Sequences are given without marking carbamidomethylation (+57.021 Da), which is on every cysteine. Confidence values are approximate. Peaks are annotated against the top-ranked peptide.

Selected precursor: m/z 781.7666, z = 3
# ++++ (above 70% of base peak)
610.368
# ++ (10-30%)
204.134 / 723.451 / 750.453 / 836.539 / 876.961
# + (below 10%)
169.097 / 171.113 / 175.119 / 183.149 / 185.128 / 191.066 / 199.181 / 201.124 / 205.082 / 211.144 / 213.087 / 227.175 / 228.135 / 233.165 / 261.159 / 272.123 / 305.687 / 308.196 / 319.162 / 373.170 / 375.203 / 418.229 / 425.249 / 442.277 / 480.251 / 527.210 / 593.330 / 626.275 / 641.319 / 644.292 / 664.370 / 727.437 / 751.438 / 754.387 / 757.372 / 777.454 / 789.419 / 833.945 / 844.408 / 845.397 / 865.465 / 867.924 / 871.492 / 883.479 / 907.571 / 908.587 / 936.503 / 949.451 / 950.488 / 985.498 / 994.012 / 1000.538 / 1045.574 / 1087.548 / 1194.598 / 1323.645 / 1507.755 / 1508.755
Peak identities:
- 169.097: internal-PA
- 171.113: internal-IG
- 175.119: y1
- 183.149: internal-PI-CO
- 185.128: internal-LA
- 199.181: internal-LL-CO
- 201.124: internal-VT
- 211.144: internal-PI
- 227.175: internal-LL
- 272.123: b3
- 305.687: y6++
- 308.196: internal-PPI
- 373.170: b4
- 425.249: y4-NH3
- 442.277: y4
- 527.210: b6-H2O
- 593.330: internal-PPIGDL
- 610.368: y6
- 626.275: b7-H2O
- 644.292: b7
- 723.451: y7
- 750.453: y15++
- 757.372: b8
- 836.539: y8
- 844.408: b9
- 907.571: y9
- 1323.645: b14
- 1507.755: b16
- 1508.755: b16 iso1
Sequence: GDVTGDVISPPIGDLALLPAPVAR
Assignment confidence: 0.99
Other contenders: -
Chemical formula: C105H175N27O33 | Mass error: -2.8 ppm | Bond coverage: 12 of 23 | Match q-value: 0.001 | From protein: Uncharacterized protein (F7D13_10980, A0ABX6EIU6) | Measured neutral mass: 2342.278 Da

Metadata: Sample: Methylocystis hydrogenophila. Cleaved with trypsin. Instrument | Q Exactive.